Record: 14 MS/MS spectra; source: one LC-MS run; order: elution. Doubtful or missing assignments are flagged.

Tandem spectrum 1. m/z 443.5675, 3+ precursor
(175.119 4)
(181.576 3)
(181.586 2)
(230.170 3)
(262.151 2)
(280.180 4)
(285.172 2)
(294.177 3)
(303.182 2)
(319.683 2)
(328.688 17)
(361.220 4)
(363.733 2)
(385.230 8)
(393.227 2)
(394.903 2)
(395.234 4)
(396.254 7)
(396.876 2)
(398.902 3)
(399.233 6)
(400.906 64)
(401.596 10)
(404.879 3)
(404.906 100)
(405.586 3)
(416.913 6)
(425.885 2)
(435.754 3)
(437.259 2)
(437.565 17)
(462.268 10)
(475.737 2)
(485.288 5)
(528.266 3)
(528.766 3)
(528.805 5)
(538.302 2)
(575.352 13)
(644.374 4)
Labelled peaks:
y(1)+: 175.12
whole tag: 230.17
y(2)+: 262.15
b(3)-H2O++: 285.17
b(3)++: 294.18
b(4)-H3PO4++: 328.69
y(3)+: 361.22
b(5)-H3PO4++: 385.23
b(6)-H3PO4++: 435.75
prec-H2O+++: 437.57
y(4)+: 462.27
b(6)-H2O++: 475.74
b(7)-H3PO4++: 485.29
b(8)-H3PO4++: 528.81
y(5)+: 575.35
y(6)-H3PO4+: 644.37
Proposed peptide: (+229.16)-RNSS(+79.97)ITVSR [very likely]; else (+229.16)-RNS(+79.97)SITVSR [long shot]
Same sequence; the site is what is uncertain.
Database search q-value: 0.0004; Protein match: Pre-mRNA splicing factor, putative (PF3D7_0311100, O77355); Organism: Plasmodium falciparum; Measured neutral mass: 1327.681 Da

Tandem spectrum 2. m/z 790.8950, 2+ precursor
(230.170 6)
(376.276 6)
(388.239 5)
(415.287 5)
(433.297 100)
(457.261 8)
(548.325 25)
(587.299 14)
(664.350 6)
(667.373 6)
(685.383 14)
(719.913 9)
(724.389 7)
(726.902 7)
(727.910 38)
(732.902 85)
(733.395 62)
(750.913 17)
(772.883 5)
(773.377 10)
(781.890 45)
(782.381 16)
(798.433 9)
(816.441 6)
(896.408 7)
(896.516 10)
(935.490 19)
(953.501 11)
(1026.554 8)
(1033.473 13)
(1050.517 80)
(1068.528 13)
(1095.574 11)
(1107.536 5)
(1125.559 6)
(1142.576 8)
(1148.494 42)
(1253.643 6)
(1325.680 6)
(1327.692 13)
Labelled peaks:
whole tag: 230.17
y(1)+: 376.28
b(3)+: 587.30
prec-H2O++: 781.89
prec-NH3++: 782.38
y(6)-H3PO4+: 896.52
b(8)-H3PO4+: 1107.54
Proposed peptide: (+229.16)-QNDS(+79.97)SNHIK(+229.16) [likely]; else (+229.16)-QNDSS(+79.97)NHIK(+229.16) [long shot]
Same sequence; the site is what is uncertain.
Protein match: Kinase (PF3D7_1316100, Q8IEF3); Organism: Plasmodium falciparum; Measured neutral mass: 1579.775 Da

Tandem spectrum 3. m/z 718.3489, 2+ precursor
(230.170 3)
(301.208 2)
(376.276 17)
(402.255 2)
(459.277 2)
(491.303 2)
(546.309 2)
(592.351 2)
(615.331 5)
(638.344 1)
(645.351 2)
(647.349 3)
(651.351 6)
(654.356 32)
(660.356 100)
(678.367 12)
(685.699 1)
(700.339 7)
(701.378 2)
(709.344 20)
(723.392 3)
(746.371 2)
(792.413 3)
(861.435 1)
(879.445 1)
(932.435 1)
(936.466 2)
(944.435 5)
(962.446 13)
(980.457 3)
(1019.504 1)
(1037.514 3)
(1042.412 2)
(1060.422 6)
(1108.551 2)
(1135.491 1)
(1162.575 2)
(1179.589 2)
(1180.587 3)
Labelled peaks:
whole tag: 230.17
b(1)+: 301.21
y(1)+: 376.28
b(2)+: 402.26
b(3)+: 459.28
y(2)+: 491.30
b(4)+: 546.31
y(3)+: 592.35
b(5)-H3PO4+: 615.33
prec-H2O++: 709.34
y(4)+: 723.39
b(6)-H3PO4+: 746.37
y(5)-H3PO4+: 792.41
y(6)-H3PO4+: 879.45
y(7)-H3PO4+: 936.47
b(8)-H3PO4+: 962.45
y(8)-H3PO4+: 1037.51
b(8)-H2O+: 1042.41
b(8)+: 1060.42
y(8)+: 1135.49
Proposed peptide: (+229.16)-ATGSS(+79.97)MTDK(+229.16) [near certain]
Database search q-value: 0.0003; Protein match: Major facilitator superfamily-related transporter, putative (PF3D7_0914700, Q8I305); Organism: Plasmodium falciparum; Measured neutral mass: 1434.683 Da

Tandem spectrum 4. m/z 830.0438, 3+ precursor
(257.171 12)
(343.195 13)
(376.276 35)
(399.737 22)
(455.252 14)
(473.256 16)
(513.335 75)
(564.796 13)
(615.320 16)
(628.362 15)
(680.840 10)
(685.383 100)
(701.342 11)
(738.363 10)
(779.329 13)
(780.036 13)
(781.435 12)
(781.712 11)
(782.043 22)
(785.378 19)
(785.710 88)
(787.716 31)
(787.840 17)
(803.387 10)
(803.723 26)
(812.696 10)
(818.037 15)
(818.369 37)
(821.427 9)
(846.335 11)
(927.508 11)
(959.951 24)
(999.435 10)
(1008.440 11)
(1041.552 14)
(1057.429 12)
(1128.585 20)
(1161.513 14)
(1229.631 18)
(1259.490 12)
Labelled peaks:
y(2)++: 257.17
y(4)++: 343.20
y(1)+: 376.28
y(5)++: 399.74
y(6)-H2O++: 455.25
b(3)-H3PO4+: 473.26
y(2)+: 513.34
y(8)++: 564.80
y(9)++: 615.32
y(3)+: 628.36
y(10)++: 680.84
y(4)+: 685.38
b(5)-H3PO4+: 701.34
y(5)-NH3+: 781.44
y(6)+: 927.51
y(7)+: 1041.55
y(8)+: 1128.59
b(9)-H3PO4+: 1161.51
y(9)+: 1229.63
b(9)+: 1259.49
Proposed peptide: (+229.16)-SSS(+79.97)NNTNNMTSNEIGDHK(+229.16) [toss-up]; else (+229.16)-SS(+79.97)SNNTNNMTSNEIGDHK(+229.16) [long shot]; else (+229.16)-S(+79.97)SSNNTNNMTSNEIGDHK(+229.16) [long shot]; else (+229.16)-SSSNNT(+79.97)NNMTSNEIGDHK(+229.16) [long shot]
Same sequence; the site is what is uncertain.
Protein match: Nucleoside transporter 2 (PF3D7_0824400, Q8IB78); Organism: Plasmodium falciparum; Measured neutral mass: 2487.110 Da

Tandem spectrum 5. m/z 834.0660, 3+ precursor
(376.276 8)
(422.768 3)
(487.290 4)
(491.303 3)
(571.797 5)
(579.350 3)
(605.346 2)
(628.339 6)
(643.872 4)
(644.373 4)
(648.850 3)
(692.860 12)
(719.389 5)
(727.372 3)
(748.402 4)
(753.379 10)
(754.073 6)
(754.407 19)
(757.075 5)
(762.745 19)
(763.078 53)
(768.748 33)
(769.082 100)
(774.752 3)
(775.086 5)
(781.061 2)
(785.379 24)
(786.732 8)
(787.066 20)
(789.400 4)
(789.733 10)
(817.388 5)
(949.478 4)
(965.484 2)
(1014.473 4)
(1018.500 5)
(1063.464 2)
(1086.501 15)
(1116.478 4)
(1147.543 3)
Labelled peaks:
y(1)+: 376.28
b(4)-H3PO4++: 422.77
b(5)-H3PO4++: 487.29
y(2)+: 491.30
b(6)++: 571.80
b(7)-H3PO4++: 579.35
y(3)+: 605.35
b(7)++: 628.34
b(8)-H3PO4++: 643.87
b(8)-H3PO4++ isotope: 644.37
b(8)++: 692.86
y(4)+: 719.39
b(9)-H3PO4++: 727.37
y(6)+: 949.48
y(7)-H3PO4+: 1018.50
y(7)+: 1116.48
y(8)-H3PO4+: 1147.54
Proposed peptide: (+229.16)-S(+79.97)K(+229.16)TSEALES(+79.97)TENNDK(+229.16) [toss-up]; else (+229.16)-SK(+229.16)TS(+79.97)EALES(+79.97)TENNDK(+229.16) [toss-up]; else (+229.16)-SK(+229.16)T(+79.97)SEALES(+79.97)TENNDK(+229.16) [long shot]
Same sequence; the site is what is uncertain.
Protein match: U4/U6.U5 small nuclear ribonucleoprotein, putative (PF3D7_0818000, C0H4V5); Organism: Plasmodium falciparum; Measured neutral mass: 2499.176 Da

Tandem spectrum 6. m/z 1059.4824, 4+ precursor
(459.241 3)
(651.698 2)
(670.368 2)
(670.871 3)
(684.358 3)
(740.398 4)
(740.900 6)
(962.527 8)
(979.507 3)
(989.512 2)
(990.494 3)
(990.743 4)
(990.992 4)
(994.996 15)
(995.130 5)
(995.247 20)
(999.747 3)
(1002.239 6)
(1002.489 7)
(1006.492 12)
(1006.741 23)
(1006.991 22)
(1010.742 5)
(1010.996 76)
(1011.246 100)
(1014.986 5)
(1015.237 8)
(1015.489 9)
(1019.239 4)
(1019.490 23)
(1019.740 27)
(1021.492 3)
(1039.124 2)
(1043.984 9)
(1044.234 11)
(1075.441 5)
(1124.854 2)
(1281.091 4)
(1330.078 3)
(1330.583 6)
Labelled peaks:
b(2)+: 459.24
y(7)++: 670.37
y(7)++ isotope: 670.87
y(9)-H3PO4++: 740.40
y(9)-H3PO4++ isotope: 740.90
b(7)+: 1075.44
Proposed peptide: (+229.16)-NDEENEDS(+79.97)QLVTNEGSDK(+229.16)DAS(+79.97)TK(+229.16)DENM(+15.99)K(+229.16) [long shot]; else (+229.16)-NDEENEDSQLVTNEGS(+79.97)DK(+229.16)DAS(+79.97)TK(+229.16)DENM(+15.99)K(+229.16) [long shot]; else (+229.16)-NDEENEDSQLVT(+79.97)NEGSDK(+229.16)DAS(+79.97)TK(+229.16)DENM(+15.99)K(+229.16) [long shot]
Same sequence; the site is what is uncertain.
Measured neutral mass: 4233.900 Da

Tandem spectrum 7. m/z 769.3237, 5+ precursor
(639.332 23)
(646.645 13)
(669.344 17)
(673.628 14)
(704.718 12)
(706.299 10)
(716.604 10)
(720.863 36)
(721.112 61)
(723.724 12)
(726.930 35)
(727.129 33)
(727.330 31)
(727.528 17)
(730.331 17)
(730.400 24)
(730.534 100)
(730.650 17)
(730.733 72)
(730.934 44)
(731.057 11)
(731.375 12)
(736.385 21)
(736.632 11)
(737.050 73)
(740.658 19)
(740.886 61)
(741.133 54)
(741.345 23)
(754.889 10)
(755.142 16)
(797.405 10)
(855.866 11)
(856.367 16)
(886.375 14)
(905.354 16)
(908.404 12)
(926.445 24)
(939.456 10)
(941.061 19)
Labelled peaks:
y(5)+: 639.33
b(3)+: 669.34
b(4)+: 797.41
b(12)-H3PO4++: 855.87
b(12)-H3PO4++ isotope: 856.37
b(5)+: 926.45
Proposed peptide: (+229.16)-YFEQEYGS(+79.97)DQHDQRNNSMDAVNS(+79.97)VNHVNR [long shot]; else (+229.16)-YFEQEYGSDQHDQRNNS(+79.97)MDAVNS(+79.97)VNHVNR [long shot]; else (+229.16)-YFEQEYGS(+79.97)DQHDQRNNS(+79.97)MDAVNSVNHVNR [long shot]
Same sequence; the site is what is uncertain.
Measured neutral mass: 3841.582 Da

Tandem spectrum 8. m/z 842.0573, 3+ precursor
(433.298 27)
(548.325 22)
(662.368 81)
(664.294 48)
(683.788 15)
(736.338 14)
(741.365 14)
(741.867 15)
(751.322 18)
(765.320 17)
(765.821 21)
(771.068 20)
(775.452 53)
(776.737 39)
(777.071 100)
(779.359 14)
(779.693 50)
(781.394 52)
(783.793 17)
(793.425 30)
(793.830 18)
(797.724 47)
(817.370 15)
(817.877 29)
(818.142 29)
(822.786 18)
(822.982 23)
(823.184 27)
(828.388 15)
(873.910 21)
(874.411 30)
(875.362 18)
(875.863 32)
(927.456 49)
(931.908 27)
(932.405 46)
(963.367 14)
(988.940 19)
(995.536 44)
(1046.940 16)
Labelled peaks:
y(2)+: 433.30
y(3)+: 548.33
y(4)+: 662.37
b(10)++: 683.79
b(11)++: 765.32
b(11)++ isotope: 765.82
y(5)+: 775.45
b(12)++: 793.83
b(5)+: 828.39
b(13)++: 875.36
b(13)++ isotope: 875.86
b(6)+: 927.46
b(14)++: 931.91
b(14)++ isotope: 932.41
y(7)+: 995.54
Proposed peptide: (+229.16)-HSNMEVSS(+79.97)QGYGYINDGK(+229.16) [likely]; else (+229.16)-HSNMEVS(+79.97)SQGYGYINDGK(+229.16) [long shot]; else (+229.16)-HSNMEVSSQGY(+79.97)GYINDGK(+229.16) [long shot]
Same sequence; the site is what is uncertain.
Protein match: Inner membrane complex protein 1f, putative (PF3D7_1351700, A0A5K1K988); Organism: Plasmodium falciparum; Measured neutral mass: 2523.150 Da

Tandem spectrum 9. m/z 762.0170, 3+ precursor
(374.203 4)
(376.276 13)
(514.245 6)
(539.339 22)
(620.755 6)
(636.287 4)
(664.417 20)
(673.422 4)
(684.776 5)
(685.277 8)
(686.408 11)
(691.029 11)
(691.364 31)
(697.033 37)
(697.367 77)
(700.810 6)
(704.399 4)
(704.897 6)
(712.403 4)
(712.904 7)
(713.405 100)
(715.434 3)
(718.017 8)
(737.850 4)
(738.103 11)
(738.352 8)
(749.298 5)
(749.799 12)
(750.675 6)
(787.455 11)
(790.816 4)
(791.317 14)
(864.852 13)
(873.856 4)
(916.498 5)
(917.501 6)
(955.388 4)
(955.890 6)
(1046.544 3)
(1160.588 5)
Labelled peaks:
b(4)-H3PO4++: 374.20
y(1)+: 376.28
b(6)-H3PO4++: 514.25
y(2)+: 539.34
b(8)++: 684.78
y(3)+: 686.41
b(9)++: 749.30
y(4)+: 787.46
b(10)-H2O++: 790.82
y(5)+: 916.50
y(5)+ isotope: 917.50
Proposed peptide: (+229.16)-ERYS(+79.97)S(+79.97)LNEETFYK(+229.16) [very likely]
Protein match: Uncharacterized protein (PF3D7_0526400, Q8I3K1); Organism: Plasmodium falciparum; Measured neutral mass: 2283.029 Da

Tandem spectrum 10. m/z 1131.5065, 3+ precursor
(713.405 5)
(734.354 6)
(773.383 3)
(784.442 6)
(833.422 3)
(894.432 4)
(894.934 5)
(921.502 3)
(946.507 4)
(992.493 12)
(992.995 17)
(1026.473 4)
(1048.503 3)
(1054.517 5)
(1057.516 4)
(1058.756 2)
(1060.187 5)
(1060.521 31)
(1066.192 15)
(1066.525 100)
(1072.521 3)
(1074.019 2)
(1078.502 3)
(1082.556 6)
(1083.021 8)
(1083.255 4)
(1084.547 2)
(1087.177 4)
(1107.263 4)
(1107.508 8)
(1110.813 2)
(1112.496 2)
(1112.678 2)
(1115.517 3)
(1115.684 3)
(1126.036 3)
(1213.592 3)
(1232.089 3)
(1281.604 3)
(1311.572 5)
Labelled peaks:
y(4)+: 713.41
b(5)+: 734.35
y(11)++: 773.38
y(5)+: 784.44
b(6)+: 833.42
y(13)++: 894.43
y(13)++ isotope: 894.93
y(6)+: 921.50
b(7)+: 946.51
y(15)++: 992.49
y(15)++ isotope: 993.00
y(16)-NH3++: 1048.50
b(10)-H3PO4+: 1311.57
Proposed peptide: (+229.16)-SNTSDVLS(+79.97)S(+79.97)EPVNQGFYEQHASSYK(+229.16) [very likely]
Protein match: Probable ATP-dependent 6-phosphofructokinase (PF3D7_0915400, Q8I2Z8); Organism: Plasmodium falciparum; Measured neutral mass: 3391.498 Da

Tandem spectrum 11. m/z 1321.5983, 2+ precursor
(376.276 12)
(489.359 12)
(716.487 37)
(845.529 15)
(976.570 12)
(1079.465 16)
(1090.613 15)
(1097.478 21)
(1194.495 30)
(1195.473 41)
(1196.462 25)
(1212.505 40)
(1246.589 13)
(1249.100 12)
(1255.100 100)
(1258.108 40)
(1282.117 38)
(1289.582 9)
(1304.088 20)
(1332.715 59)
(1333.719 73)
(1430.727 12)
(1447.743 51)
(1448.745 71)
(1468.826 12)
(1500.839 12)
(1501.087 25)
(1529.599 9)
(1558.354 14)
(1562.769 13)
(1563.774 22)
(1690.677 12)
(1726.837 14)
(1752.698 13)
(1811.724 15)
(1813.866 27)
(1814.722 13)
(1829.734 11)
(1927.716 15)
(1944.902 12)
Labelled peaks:
y(1)+: 376.28
y(2)+: 489.36
y(5)+: 716.49
y(6)+: 845.53
y(7)+: 976.57
y(8)+: 1090.61
b(8)-H3PO4+: 1097.48
b(9)-H3PO4+: 1212.51
y(10)+: 1332.72
y(10)+ isotope: 1333.72
y(11)-NH3+: 1430.73
y(11)+: 1447.74
y(11)+ isotope: 1448.75
y(12)+: 1562.77
y(12)+ isotope: 1563.77
Proposed peptide: (+229.16)-S(+79.97)STNMSYDDNQNMEGGLLK(+229.16) [long shot]; else (+229.16)-SSTNMS(+79.97)YDDNQNMEGGLLK(+229.16) [long shot]; else (+229.16)-SS(+79.97)TNMSYDDNQNMEGGLLK(+229.16) [long shot]; else (+229.16)-SST(+79.97)NMSYDDNQNMEGGLLK(+229.16) [long shot]
Same sequence; the site is what is uncertain.
Protein match: Myosin E, putative (PF3D7_0613900, C6KSY1); Organism: Plasmodium falciparum; Measured neutral mass: 2641.182 Da

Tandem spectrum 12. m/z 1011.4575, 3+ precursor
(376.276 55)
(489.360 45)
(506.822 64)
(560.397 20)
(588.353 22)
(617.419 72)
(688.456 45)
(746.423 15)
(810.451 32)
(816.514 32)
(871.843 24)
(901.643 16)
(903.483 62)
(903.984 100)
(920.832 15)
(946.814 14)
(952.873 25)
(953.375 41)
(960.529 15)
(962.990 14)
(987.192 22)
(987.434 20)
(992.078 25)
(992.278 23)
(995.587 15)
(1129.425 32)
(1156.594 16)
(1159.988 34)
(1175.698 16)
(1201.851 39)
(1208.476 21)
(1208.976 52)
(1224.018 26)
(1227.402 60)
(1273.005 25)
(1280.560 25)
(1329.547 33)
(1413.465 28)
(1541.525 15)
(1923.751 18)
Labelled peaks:
y(1)+: 376.28
y(2)+: 489.36
y(8)++: 506.82
y(3)+: 560.40
y(9)++: 588.35
y(4)+: 617.42
y(5)+: 688.46
y(12)++: 746.42
y(14)++: 810.45
y(6)+: 816.51
y(16)++: 903.48
y(16)++ isotope: 903.98
b(9)-H3PO4+: 1129.43
y(9)+: 1175.70
b(21)++: 1208.48
b(21)++ isotope: 1208.98
b(9)+: 1227.40
b(11)+: 1413.47
b(13)+: 1541.53
Proposed peptide: (+42.01)-S(+79.97)DHEMYDNIDAGASQTYPVQAGAIK(+229.16) [toss-up]; else (+42.01)-SDHEMY(+79.97)DNIDAGASQTYPVQAGAIK(+229.16) [toss-up]
Same sequence; the site is what is uncertain.
Protein match: Eukaryotic translation initiation factor 5A (PF3D7_1204300, Q8I603); Organism: Plasmodium falciparum; Measured neutral mass: 3031.351 Da

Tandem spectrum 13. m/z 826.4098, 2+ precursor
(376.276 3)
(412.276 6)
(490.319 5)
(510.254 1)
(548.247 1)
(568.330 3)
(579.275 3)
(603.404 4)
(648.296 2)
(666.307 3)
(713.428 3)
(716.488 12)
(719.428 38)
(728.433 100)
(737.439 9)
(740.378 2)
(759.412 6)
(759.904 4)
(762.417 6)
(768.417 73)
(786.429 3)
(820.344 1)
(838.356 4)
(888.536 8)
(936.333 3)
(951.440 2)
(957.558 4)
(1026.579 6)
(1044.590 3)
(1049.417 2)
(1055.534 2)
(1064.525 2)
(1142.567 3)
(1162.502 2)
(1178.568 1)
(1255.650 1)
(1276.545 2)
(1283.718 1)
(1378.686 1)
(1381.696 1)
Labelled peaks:
y(1)+: 376.28
b(2)-H3PO4+: 412.28
y(2)+: 490.32
b(2)+: 510.25
b(3)-H2O+: 579.28
y(3)+: 603.40
b(4)-H3PO4+: 666.31
y(4)+: 716.49
b(6)-H3PO4+: 838.36
y(6)+: 888.54
b(6)+: 936.33
b(7)-H3PO4+: 951.44
y(7)-H3PO4+: 957.56
y(8)-H3PO4+: 1044.59
b(7)+: 1049.42
y(7)+: 1055.53
b(8)-H3PO4+: 1064.53
y(8)+: 1142.57
b(8)+: 1162.50
b(9)-H3PO4+: 1178.57
y(9)+: 1255.65
b(9)+: 1276.55
Proposed peptide: (+229.16)-S(+79.97)ISS(+79.97)GDLLNK(+229.16) [very likely]; else (+229.16)-S(+79.97)IS(+79.97)SGDLLNK(+229.16) [long shot]
Same sequence; the site is what is uncertain.
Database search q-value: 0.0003; Protein match: Uncharacterized protein (PF3D7_0924400, Q8I2R3); Organism: Plasmodium falciparum; Measured neutral mass: 1650.805 Da

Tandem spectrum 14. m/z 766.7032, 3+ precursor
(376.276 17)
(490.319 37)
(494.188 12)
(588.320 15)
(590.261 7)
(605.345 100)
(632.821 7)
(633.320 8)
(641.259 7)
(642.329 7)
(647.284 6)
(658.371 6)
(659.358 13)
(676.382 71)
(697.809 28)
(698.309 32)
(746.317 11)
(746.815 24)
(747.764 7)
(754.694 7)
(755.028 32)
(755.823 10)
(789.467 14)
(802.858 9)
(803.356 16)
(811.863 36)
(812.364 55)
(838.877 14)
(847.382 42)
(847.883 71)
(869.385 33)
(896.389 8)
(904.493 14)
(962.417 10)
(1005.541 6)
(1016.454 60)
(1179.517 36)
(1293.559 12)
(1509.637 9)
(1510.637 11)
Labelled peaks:
y(1)+: 376.28
y(2)+: 490.32
int YNTD: 494.19
y(3)-NH3+: 588.32
y(3)+: 605.35
y(9)-H2O++: 632.82
y(9)-NH3++: 633.32
y(4)-H2O+: 658.37
y(4)-NH3+: 659.36
y(4)+: 676.38
y(5)+: 789.47
b(5)+: 869.39
y(6)+: 904.49
y(7)+: 1005.54
b(6)+: 1016.45
b(7)+: 1179.52
b(8)+: 1293.56
b(10)+: 1509.64
b(10)+ isotope: 1510.64
Proposed peptide: (+229.16)-ETT(+79.97)DLFYNTDLADNK(+229.16) [likely]; else (+229.16)-ET(+79.97)TDLFYNTDLADNK(+229.16) [long shot]
Same sequence; the site is what is uncertain.
Protein match: Protein CINCH (PF3D7_0407800, Q9U0K8); Organism: Plasmodium falciparum; Measured neutral mass: 2297.088 Da

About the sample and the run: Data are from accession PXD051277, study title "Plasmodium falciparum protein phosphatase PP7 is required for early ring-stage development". Species: Plasmodium falciparum 3D7. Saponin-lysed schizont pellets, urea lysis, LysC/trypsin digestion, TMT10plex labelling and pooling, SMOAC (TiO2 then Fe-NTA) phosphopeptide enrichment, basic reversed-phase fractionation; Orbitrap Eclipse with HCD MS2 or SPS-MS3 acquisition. Sample conditions: strain: 3D7 DiCre PP7-HA:loxP; material: schizonts (saponin-lysed parasite pellet); medium: RPMI 1640 with Albumax II in human erythrocytes; extract: SMOAC phosphopeptide enrichment, basic reversed-phase fractionation; tmt channels: vehicle (DMSO) vs rapamycin-induced PP7 disruption, 5 each; fraction: fraction 4. Proteolysis was carried out with trypsin. Measured on Orbitrap Eclipse (CID).